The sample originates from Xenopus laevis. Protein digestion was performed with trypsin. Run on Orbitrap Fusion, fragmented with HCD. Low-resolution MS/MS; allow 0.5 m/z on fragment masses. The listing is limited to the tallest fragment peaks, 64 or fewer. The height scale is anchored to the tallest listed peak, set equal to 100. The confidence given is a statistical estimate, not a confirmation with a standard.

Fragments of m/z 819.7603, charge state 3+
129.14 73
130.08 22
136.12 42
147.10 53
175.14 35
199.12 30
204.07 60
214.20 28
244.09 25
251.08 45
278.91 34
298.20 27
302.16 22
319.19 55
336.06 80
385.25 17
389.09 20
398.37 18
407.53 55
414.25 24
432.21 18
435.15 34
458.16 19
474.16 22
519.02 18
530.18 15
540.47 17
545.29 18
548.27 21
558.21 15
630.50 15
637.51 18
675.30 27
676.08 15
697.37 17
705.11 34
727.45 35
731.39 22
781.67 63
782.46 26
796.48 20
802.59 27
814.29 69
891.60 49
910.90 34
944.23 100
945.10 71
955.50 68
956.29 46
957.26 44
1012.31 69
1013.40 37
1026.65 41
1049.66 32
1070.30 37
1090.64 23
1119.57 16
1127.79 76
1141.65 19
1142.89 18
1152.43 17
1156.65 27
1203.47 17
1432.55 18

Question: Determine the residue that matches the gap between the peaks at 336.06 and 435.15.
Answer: The residue mass of valine (V) is 99.07, which matches the gap of 99.09.

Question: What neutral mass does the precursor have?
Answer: 2456.259 Da, i.e. (m/z − 1.00728) × 3.

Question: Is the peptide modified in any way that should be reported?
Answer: No, none.

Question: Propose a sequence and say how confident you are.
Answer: DYGVLKEEDGVAYRGLFIIDGK
ID confidence: 0.99

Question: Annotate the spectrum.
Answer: 147.10 y1 | 204.07 y2 | 319.19 y3 | 432.21 y4 | 545.29 y5 | 705.11 y13^2 | 891.60 y16^2 | 955.50 y17^2 | 637.51 y17^3 | 1012.31 y18^2 | 781.67 y21^3 | 336.06 b3 | 435.15 b4 | 548.27 b5 | 1070.30 b19^2 | 1127.79 b20^2 | 129.14 y1-18 | 302.16 y3-17 | 414.25 y4-18 | 530.18 b5-18 | 251.08 a2 | 675.30 y6-17 or y18^3 | 136.12 imm(Y)